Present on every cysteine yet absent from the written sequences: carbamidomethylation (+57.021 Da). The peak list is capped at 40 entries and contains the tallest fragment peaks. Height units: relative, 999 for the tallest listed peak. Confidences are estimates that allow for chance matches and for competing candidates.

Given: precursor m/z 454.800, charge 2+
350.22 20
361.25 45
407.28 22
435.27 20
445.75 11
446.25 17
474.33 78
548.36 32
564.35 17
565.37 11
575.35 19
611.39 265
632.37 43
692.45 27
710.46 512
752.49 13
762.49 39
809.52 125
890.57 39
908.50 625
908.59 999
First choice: VVVHLK[+86.0368]K (probable)
Modified residues: hydroxyisobutyrylation on K6; Elemental formula: C43H77N11O10; Organism: Mus musculus
Labelled peaks: 350.22 -> internal VHL, 361.25 -> y2, 407.28 -> a4, 435.27 -> b4, 474.33 -> y3, 548.36 -> b5, 564.35 -> internal VHLK[+86.0368], 611.39 -> y4, 710.46 -> y5, 762.49 -> b6, 809.52 -> y6, 908.59 -> parent

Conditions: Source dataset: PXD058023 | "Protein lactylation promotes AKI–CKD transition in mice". Sample: Mus musculus. Recorded for this sample: material: kidney. Enzyme: trypsin. Spectrometer: timsTOF Pro. Peaks come from MaxQuant's processed lists, in which most multiply charged fragments are given as 1+.